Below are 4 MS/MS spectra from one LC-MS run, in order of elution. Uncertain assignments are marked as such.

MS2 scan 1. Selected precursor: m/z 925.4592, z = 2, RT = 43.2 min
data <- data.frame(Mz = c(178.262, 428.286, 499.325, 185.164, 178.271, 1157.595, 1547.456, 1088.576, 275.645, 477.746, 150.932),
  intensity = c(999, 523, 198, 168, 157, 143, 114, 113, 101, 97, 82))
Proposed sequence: IVSNTSC[Carbamidomethyl]TTNC[Carbamidomethyl]LAPLAK [60%]
Fragment annotation:
a2: 185.164
y4: 428.286
y5: 499.325
y10: 1088.576

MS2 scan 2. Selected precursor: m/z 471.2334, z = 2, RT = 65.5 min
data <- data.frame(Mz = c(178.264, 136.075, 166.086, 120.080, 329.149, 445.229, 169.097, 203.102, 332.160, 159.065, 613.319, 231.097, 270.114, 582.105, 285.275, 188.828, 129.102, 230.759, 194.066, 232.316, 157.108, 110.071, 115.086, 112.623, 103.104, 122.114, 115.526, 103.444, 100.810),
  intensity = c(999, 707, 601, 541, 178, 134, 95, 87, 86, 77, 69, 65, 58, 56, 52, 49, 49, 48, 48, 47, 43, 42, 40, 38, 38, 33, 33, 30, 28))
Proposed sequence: TELTPAYF [99%]
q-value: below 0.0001
Fragment annotation:
imm. F: 120.080
imm. Y: 136.075
y1: 166.086
internal-PA: 169.097
a2: 203.102
b2: 231.097
y2: 329.149
internal-PAY: 332.160
b4: 445.229
b6: 613.319

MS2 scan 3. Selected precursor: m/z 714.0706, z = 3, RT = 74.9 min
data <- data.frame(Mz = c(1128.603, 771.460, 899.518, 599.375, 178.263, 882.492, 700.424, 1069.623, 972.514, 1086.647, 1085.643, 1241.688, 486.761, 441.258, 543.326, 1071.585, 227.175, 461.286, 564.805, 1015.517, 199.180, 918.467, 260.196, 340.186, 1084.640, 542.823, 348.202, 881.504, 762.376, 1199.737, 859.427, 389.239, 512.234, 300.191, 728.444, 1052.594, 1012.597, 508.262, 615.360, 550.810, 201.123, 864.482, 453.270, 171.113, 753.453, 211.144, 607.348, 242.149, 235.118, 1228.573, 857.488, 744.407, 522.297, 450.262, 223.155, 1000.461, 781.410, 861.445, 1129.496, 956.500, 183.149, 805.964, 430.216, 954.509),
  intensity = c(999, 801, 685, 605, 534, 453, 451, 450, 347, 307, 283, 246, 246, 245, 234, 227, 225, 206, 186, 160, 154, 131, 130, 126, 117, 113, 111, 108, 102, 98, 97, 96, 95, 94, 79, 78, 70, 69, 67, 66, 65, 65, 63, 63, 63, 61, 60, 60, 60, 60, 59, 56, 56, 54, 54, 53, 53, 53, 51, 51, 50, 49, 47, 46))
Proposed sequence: LPHLPGLEDVGIQATPLELK [99%]
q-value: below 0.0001
Fragment annotation:
internal-GL: 171.113
a2: 183.149
b2: 211.144
internal-PH: 235.118
internal-IQ: 242.149
y2: 260.196
y5(2+): 300.191
internal-PLE: 340.186
b3: 348.202
y3: 389.239
y8-H2O(2+): 441.258
y8(2+): 450.262
internal-PLEL: 453.270
b4: 461.286
b9(2+): 486.761
internal-PGLED: 512.234
b11(2+): 564.805
y5: 599.375
b6: 615.360
y6: 700.424
b7: 728.444
y7-H2O: 753.453
y7: 771.460
b8: 857.488
y8-H2O: 881.504
y8-NH3: 882.492
y8: 899.518
b9-H2O: 954.509
b9: 972.514
y9: 1012.597
y10-NH3: 1052.594
y10: 1069.623
b10: 1071.585
b11: 1128.603
b12: 1241.688

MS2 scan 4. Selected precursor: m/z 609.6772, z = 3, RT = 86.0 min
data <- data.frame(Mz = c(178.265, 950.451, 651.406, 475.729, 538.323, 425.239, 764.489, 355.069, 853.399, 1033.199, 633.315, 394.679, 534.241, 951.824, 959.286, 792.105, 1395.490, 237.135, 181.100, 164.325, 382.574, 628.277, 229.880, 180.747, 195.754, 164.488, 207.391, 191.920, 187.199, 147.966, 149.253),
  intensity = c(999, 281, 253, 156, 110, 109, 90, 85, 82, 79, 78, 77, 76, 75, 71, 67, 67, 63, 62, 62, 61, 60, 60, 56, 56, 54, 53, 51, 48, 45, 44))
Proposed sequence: PLVDILILPGYVQAC[Carbamidomethyl]R [90%]
Fragment annotation:
b4: 425.239
y8(2+): 475.729
y4: 534.241
b5: 538.323
y5: 633.315
b6: 651.406
b7: 764.489
y7: 853.399
y8: 950.451

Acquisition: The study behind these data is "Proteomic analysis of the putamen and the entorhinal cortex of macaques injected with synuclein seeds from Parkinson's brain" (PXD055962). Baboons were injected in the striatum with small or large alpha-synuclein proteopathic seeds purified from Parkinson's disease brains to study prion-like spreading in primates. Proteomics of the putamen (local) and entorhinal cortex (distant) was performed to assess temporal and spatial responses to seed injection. Experimental condition: organism: Papio (baboon). Digestion was done with trypsin. MS instrument: Orbitrap Fusion Lumos | fragmentation: HCD.